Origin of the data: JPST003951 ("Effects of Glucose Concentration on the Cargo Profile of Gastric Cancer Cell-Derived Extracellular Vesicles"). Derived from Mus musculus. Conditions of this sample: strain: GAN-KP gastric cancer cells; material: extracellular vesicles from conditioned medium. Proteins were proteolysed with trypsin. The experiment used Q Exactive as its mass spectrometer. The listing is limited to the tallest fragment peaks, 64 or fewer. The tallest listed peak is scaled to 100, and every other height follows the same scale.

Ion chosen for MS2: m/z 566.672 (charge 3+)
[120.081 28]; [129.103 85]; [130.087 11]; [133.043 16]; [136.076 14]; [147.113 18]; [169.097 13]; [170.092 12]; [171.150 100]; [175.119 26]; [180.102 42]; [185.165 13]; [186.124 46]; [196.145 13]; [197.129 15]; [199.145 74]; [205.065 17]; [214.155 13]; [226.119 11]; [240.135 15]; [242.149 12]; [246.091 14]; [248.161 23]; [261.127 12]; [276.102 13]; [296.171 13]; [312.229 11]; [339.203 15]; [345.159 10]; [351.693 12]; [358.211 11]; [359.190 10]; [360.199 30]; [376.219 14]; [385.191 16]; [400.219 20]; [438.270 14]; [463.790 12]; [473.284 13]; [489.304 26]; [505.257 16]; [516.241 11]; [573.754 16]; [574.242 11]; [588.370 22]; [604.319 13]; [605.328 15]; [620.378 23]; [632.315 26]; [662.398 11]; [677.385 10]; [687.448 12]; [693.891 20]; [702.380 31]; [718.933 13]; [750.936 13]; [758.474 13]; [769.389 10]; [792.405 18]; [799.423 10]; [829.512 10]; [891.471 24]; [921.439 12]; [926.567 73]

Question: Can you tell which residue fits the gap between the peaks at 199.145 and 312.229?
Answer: Gap: 113.084 | Match: leucine or isoleucine (L/I) | Residue mass: 113.084

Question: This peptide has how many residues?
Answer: Peptide length = 17 residues.

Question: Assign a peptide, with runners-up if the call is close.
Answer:
1. VVIM[Oxidation]GAGKPAAVVLQTK: 99%

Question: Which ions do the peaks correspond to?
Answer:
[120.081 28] [unknown]; [129.103 85] [y1-H2O]; [130.087 11] [y1-NH3]; [133.043 16] [unknown]; [136.076 14] [unknown]; [147.113 18] [y1]; [169.097 13] [unknown]; [170.092 12] [unknown]; [171.150 100] [a2]; [175.119 26] [unknown]; [180.102 42] [y3-NH3^2]; [185.165 13] [unknown]; [186.124 46] [unknown]; [196.145 13] [unknown]; [197.129 15] [unknown]; [199.145 74] [b2]; [205.065 17] [unknown]; [214.155 13] [unknown]; [226.119 11] [unknown]; [240.135 15] [internal-PAA]; [242.149 12] [internal-AAV]; [246.091 14] [unknown]; [248.161 23] [y2]; [261.127 12] [unknown]; [276.102 13] [internal-M[Oxidation]GA]; [296.171 13] [unknown]; [312.229 11] [b3]; [339.203 15] [internal-PAAV]; [345.159 10] [unknown]; [351.693 12] [unknown]; [358.211 11] [y3-H2O]; [359.190 10] [y3-NH3]; [360.199 30] [unknown]; [376.219 14] [y3]; [385.191 16] [unknown]; [400.219 20] [unknown]; [438.270 14] [internal-PAAVV]; [463.790 12] [y9^2]; [473.284 13] [unknown]; [489.304 26] [y4]; [505.257 16] [unknown]; [516.241 11] [unknown]; [573.754 16] [unknown]; [574.242 11] [unknown]; [588.370 22] [y5]; [604.319 13] [unknown]; [605.328 15] [unknown]; [620.378 23] [y13^2]; [632.315 26] [unknown]; [662.398 11] [unknown]; [677.385 10] [unknown]; [687.448 12] [y6]; [693.891 20] [y14^2]; [702.380 31] [unknown]; [718.933 13] [unknown]; [750.936 13] [unknown]; [758.474 13] [y7]; [769.389 10] [unknown]; [792.405 18] [unknown]; [799.423 10] [unknown]; [829.512 10] [y8]; [891.471 24] [unknown]; [921.439 12] [unknown]; [926.567 73] [y9]

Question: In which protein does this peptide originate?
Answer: Neutral alpha-glucosidase AB (Ganab, Q8BHN3), residues 892 to 908.

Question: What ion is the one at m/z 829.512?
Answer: Ion: y8. m/z: 829.512. Corresponds to the last 8 residues (AAVVLQTK), charge 1+.